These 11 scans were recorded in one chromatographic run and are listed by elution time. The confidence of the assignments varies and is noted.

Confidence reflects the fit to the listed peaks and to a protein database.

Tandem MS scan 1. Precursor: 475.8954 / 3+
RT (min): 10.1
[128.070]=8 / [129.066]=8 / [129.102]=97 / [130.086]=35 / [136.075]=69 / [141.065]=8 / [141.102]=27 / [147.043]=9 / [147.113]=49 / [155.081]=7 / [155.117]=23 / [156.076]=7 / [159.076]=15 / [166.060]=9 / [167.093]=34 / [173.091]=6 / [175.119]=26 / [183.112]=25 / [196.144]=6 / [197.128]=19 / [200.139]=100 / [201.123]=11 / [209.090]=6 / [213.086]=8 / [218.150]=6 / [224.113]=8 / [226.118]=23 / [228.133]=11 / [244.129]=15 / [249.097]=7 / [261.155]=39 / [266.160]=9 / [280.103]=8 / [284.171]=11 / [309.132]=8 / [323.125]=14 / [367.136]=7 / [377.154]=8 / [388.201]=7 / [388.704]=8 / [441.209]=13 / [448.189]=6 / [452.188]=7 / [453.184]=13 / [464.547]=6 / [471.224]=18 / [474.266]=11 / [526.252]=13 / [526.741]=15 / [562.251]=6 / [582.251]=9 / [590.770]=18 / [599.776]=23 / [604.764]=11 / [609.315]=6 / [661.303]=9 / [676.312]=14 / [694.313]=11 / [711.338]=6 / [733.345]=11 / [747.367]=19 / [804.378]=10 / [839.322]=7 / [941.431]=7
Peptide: NIEQH[Carbamidomethyl]ASDNVNK
Match probability: 55%
Alternatives: NIEQHASD[Carbamidomethyl]NVNK (20%)
Ions assigned for the first candidate:
129.102	y1-H2O
130.086	y1-NH3
147.113	y1
200.139	a2
228.133	b2
244.129	y2-NH3
261.155	y2
452.188	EQH[Carbamidomethyl] internal
471.224	y8++
474.266	y4
526.252	y9-H2O++
526.741	y9-NH3++
590.770	y10-H2O++
599.776	y10++
661.303	b5-H2O
747.367	y7

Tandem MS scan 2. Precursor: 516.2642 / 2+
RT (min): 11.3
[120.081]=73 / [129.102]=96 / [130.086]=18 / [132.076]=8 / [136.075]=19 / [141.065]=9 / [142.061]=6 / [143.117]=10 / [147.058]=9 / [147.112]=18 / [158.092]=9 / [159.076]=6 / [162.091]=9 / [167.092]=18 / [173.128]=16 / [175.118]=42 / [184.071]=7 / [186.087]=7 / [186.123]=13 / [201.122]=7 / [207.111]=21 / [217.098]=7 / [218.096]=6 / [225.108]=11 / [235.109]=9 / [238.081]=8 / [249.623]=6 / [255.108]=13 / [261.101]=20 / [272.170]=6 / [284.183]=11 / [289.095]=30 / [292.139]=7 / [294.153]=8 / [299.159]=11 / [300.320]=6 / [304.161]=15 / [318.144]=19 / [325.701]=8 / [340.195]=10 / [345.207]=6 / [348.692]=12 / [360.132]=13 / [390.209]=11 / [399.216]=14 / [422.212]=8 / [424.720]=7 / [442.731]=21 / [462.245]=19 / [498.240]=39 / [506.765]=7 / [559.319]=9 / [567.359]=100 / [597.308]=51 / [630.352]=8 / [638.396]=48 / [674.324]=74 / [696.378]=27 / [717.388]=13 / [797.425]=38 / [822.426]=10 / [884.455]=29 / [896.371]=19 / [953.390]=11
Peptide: FSTVVH[Carbamidomethyl]ER
Match probability: 75%
Alternatives: none
Ions assigned:
120.081	imm. F
158.092	y1-NH3
175.118	y1
207.111	a2
217.098	b2-H2O
235.109	b2
299.159	y4++
304.161	y2
318.144	b3-H2O
348.692	y5++
390.209	y6-H2O++
399.216	y6++
442.731	y7++
498.240	y3
597.308	y4
696.378	y5
797.425	y6
884.455	y7

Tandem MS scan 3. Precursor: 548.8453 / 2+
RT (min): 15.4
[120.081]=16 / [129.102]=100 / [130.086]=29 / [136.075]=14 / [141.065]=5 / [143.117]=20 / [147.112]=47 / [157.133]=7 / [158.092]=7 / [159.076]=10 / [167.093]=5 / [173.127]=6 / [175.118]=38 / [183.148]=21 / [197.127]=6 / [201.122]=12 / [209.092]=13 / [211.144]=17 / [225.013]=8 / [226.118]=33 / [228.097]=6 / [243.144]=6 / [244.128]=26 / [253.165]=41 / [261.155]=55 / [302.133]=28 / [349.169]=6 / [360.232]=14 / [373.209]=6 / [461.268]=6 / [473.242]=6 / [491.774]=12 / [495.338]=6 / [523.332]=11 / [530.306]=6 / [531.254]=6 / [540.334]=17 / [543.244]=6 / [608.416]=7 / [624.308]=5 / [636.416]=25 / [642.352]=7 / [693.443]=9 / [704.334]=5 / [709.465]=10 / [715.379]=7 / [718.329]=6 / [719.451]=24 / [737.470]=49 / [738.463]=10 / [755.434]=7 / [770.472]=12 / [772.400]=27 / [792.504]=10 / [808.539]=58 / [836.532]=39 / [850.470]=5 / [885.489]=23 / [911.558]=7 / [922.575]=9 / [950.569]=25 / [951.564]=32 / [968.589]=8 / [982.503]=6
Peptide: [Carbamidomethyl]-IRPVLTVNK
Match probability: 60%
Alternatives: none
Ions assigned:
129.102	y1-H2O
130.086	y1-NH3
143.117	a1
147.112	y1
243.144	y2-H2O
244.128	y2-NH3
253.165	b4-H2O++
261.155	y2
360.232	b6-H2O++
461.268	y4
495.338	a4
523.332	b4
540.334	parent-NH3++
636.416	b5
719.451	b6-H2O
770.472	y7
808.539	a7
836.532	b7
922.575	a8
950.569	b8

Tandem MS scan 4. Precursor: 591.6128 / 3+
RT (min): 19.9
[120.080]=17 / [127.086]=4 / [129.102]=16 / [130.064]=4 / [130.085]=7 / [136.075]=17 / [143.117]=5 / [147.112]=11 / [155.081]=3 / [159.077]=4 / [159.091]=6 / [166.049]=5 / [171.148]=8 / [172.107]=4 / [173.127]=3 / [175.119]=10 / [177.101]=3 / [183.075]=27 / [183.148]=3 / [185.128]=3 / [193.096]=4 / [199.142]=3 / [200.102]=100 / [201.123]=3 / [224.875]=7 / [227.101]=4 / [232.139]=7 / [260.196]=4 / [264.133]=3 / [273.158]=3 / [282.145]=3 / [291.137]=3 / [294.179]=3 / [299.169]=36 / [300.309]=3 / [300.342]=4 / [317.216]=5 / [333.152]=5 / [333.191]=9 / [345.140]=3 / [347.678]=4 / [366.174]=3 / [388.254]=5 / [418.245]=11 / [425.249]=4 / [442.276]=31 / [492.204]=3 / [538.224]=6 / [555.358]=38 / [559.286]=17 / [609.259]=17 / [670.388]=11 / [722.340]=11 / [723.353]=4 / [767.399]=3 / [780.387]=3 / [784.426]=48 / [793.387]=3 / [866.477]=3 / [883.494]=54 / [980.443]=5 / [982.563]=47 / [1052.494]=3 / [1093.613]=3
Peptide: DLHD[Carbamidomethyl]AIASGNYPEWK
Match probability: 55%
Alternatives: DLH[Carbamidomethyl]DAIASGNYPEWK (10%); [Carbamidomethyl]-DLHDAIASGNYPEWK (5%)
Ions assigned for the first candidate:
129.102	y1-H2O
130.085	y1-NH3
136.075	imm. Y
147.112	y1
159.091	imm. W
201.123	a2
333.191	y2
366.174	b3
538.224	b4
559.286	y4
609.259	b5
722.340	b6
793.387	b7
980.443	y8

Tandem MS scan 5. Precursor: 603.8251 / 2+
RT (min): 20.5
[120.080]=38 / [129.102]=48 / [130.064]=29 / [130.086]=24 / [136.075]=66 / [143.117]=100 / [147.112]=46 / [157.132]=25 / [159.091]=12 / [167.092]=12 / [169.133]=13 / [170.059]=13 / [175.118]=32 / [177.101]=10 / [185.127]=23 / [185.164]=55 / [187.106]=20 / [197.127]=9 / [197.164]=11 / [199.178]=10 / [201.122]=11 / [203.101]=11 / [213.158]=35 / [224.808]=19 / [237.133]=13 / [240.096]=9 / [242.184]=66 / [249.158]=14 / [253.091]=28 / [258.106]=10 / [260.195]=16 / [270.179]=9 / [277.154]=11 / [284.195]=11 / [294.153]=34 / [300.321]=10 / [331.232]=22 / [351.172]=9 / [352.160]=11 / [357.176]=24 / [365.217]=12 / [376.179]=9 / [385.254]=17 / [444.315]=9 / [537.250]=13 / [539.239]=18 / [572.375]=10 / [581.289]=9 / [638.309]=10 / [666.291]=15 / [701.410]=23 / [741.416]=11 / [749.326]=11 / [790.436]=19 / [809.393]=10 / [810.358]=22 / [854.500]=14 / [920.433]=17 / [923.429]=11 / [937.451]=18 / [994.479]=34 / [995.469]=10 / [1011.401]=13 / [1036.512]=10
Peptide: VLALD[Carbamidomethyl]VYNDK
Match probability: 90%
Alternatives: none
Modified residues: carbamidomethylation on D5
Calculated monoisotopic mass: 1205.6292 Da
Mass error: +5.3 ppm
Explained intensity: 31%
Ions assigned:
129.102	y1-H2O
130.086	y1-NH3
136.075	imm. Y
147.112	y1
185.164	a2
213.158	b2
284.195	b3
357.176	ALD[Carbamidomethyl] internal
376.179	y3
539.239	y4
638.309	y5
810.358	y6
994.479	y8

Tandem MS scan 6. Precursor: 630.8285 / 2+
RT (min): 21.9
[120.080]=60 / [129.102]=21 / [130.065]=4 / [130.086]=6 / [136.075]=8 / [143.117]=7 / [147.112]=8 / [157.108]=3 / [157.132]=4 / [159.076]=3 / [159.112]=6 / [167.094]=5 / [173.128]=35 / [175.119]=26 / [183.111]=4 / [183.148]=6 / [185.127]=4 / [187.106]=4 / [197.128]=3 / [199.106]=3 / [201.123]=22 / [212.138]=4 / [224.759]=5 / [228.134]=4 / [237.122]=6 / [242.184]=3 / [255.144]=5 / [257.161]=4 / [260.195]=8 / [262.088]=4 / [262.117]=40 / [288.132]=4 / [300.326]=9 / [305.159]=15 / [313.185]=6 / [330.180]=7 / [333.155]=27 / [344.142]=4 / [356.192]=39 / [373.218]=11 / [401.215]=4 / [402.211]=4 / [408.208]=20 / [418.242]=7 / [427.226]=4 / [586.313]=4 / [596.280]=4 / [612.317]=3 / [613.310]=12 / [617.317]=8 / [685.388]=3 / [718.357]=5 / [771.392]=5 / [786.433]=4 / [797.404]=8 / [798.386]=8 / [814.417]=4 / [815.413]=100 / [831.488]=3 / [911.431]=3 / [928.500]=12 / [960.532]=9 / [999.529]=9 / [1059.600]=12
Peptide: GGFALPTFTH[Carbamidomethyl]R
Match probability: 70%
Alternatives: none
Ions assigned:
120.080	imm. F
157.108	y1-H2O
157.132	AL-CO internal
175.119	y1
185.127	AL internal
199.106	PT internal
262.117	b3
305.159	a4
333.155	b4
408.208	y6++
617.317	y4
718.357	y5
797.404	y6-H2O
798.386	y6-NH3
815.413	y6
928.500	y7
999.529	y8

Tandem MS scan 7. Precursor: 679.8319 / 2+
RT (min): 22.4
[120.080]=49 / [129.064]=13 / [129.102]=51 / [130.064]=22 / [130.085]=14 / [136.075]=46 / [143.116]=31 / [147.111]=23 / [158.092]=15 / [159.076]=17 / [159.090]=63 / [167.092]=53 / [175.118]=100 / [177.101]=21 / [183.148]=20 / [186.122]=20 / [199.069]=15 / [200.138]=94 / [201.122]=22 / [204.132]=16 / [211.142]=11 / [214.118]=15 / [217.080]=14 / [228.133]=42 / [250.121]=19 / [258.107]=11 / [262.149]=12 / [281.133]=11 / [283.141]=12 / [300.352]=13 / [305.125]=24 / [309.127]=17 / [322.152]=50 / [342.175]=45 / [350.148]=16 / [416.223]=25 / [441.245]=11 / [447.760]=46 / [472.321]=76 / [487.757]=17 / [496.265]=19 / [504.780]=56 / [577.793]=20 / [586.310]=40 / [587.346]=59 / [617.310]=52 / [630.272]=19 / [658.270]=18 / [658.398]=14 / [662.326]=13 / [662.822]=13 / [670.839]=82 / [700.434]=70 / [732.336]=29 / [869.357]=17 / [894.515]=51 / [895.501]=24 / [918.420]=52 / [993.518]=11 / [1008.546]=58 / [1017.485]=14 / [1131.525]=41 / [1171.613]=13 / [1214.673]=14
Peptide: [Carbamidomethyl]-GLNVWDGFTHR
Match probability: 65%
Alternatives: none
Ions assigned:
120.080	imm. F
158.092	y1-NH3
159.090	imm. W
175.118	y1
200.138	a2
228.133	b2
342.175	b3
441.245	b4
617.310	y5
732.336	y6
918.420	y7
1017.485	y8
1131.525	y9

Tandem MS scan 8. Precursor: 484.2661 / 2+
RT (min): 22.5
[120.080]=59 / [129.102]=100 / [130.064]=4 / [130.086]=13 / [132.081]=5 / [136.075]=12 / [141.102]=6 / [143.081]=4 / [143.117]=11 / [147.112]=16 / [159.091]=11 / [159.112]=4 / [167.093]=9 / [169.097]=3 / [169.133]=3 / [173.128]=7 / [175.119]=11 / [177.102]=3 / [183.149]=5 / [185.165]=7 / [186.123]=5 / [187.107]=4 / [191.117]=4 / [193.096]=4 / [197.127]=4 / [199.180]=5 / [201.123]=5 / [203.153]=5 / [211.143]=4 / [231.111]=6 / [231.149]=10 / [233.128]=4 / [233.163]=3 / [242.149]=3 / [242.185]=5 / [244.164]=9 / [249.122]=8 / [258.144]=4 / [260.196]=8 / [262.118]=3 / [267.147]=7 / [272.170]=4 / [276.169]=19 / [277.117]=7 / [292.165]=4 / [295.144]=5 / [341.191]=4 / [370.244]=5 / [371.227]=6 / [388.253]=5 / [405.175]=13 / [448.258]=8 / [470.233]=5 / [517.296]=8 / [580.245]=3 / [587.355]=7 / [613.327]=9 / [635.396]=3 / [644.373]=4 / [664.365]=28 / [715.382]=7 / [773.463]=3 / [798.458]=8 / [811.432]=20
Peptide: no peptide assigned

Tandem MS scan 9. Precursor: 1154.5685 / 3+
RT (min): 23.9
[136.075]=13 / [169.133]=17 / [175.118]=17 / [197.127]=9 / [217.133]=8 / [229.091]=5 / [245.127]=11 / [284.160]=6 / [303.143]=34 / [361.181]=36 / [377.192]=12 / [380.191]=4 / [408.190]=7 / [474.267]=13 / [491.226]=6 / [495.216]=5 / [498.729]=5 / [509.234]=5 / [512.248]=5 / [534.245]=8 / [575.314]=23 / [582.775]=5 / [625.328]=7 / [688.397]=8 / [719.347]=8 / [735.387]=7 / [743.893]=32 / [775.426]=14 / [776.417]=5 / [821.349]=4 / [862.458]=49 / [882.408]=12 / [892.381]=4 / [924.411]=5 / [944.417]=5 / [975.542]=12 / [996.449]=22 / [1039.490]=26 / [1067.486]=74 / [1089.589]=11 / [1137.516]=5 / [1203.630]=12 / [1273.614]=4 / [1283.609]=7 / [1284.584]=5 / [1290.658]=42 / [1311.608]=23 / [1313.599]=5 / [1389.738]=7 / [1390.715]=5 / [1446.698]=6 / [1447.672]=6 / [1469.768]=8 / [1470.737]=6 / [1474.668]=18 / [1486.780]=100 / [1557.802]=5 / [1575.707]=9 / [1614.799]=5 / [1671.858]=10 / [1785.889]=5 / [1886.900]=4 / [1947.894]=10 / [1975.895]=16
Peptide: [Carbamidomethyl]-YRPSSAYNAPFYTTNGGAPVSNNISSLTIGER
Match probability: 65%
Alternatives: none
Ions assigned:
136.075	imm. Y
169.133	PV-CO internal
175.118	y1
197.127	PV internal
217.133	PF-CO internal
229.091	NN internal
245.127	PF internal
284.160	PVS internal
361.181	y3
377.192	b2
408.190	PFY internal
474.267	y4
498.729	b8++
509.234	PFYT internal
534.245	b9++
575.314	y5
582.775	b10++
625.328	PVSNNI internal
688.397	y6
719.347	b6
735.387	y14-NH3++
743.893	y14++
775.426	y7
862.458	y8
882.408	b7
924.411	b16++
944.417	b17-NH3++
975.542	y9
996.449	b8
1039.490	a9
1067.486	b9
1089.589	y10
1203.630	y11
1283.609	a11
1290.658	y12
1311.608	b11
1389.738	y13
1469.768	y14-NH3
1474.668	b12
1486.780	y14
1557.802	y15
1575.707	b13
1671.858	y17
1785.889	y18
1947.894	a18
1975.895	b18

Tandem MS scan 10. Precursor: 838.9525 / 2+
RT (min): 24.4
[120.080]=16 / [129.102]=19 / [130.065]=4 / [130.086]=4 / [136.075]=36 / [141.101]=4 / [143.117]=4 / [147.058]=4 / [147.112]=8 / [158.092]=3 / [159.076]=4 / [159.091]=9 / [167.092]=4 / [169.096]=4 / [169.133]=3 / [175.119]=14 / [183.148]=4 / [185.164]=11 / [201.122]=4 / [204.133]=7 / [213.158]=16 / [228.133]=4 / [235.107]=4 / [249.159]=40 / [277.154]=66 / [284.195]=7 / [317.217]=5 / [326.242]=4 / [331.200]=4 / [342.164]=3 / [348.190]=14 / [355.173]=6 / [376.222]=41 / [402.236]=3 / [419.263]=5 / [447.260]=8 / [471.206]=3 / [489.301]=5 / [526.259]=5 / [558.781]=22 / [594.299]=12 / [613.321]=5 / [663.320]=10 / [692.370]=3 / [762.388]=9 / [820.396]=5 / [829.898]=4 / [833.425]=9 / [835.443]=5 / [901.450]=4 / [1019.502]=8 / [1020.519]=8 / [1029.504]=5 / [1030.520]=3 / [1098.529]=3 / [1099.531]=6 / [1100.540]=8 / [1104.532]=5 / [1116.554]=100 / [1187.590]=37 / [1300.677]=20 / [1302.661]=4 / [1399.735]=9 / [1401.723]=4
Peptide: YIVIAPWAVHSTYR at M+1
Match probability: 99%
Alternatives: none
Modified residues: none
Calculated monoisotopic mass: 1674.8882 Da
Explained intensity: 72%
Ions assigned:
136.075	imm. Y
141.101	AP-CO internal
158.092	y1-NH3
159.091	imm. W
169.096	AP internal
175.119	y1
185.164	IV-CO internal
213.158	IV internal
249.159	a2
277.154	b2
284.195	VIA internal
326.242	IVI internal
355.173	APW internal
376.222	b3
489.301	b4
526.259	y4
558.781	y9++
594.299	y10++
663.320	y5
762.388	y6
833.425	y7
1019.502	y8
1099.531	y9-NH3
1100.540	y9-NH3 isotope
1116.554	y9
1187.590	y10
1300.677	y11
1399.735	y12

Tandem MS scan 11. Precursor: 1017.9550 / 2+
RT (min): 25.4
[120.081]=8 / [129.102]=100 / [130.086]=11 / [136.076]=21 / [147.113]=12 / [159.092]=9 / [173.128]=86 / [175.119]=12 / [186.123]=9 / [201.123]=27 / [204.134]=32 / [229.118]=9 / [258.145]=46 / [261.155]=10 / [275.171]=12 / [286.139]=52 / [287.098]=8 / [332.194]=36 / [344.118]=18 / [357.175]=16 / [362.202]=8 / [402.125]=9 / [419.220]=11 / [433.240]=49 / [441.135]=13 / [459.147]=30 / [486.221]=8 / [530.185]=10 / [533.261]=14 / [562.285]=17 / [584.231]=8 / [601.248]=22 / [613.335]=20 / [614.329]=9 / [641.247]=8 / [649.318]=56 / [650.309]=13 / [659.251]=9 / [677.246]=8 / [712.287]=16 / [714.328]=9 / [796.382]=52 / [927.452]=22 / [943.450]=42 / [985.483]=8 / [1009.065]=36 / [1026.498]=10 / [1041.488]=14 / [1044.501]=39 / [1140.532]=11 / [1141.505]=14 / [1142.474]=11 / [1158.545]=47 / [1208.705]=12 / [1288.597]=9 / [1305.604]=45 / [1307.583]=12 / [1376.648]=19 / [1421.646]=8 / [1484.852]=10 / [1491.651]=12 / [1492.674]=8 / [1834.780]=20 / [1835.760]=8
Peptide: TVGGGD[Carbamidomethyl]DAFNTFFSETGAGK
Match probability: 60%
Alternatives: TVGGGDD[Carbamidomethyl]AFNTFFSETGAGK (10%)
Ions assigned for the first candidate:
120.081	imm. F
129.102	y1-H2O
130.086	y1-NH3
147.113	y1
173.128	a2
186.123	y2-H2O
201.123	b2
204.134	y2
258.145	b3
275.171	y3
287.098	GGD[Carbamidomethyl] internal
332.194	y4
344.118	GGGD[Carbamidomethyl] internal
402.125	GGD[Carbamidomethyl]D internal
433.240	y5
562.285	y6
641.247	b7-H2O
649.318	y7
712.287	b8-H2O
796.382	y8
943.450	y9
1026.498	y10-H2O
1044.501	y10
1140.532	y11-H2O
1141.505	y11-NH3
1158.545	y11
1288.597	y12-NH3
1305.604	y12
1376.648	y13
1834.780	y18

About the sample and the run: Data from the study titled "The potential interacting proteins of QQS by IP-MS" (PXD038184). Sample organism: Arabidopsis thaliana. The sample: material: anthers; time: flower stage 12-15; extract: immunoprecipitate. Peptides were produced with trypsin as the protease. MS/MS on LTQ, fragmentation by HCD.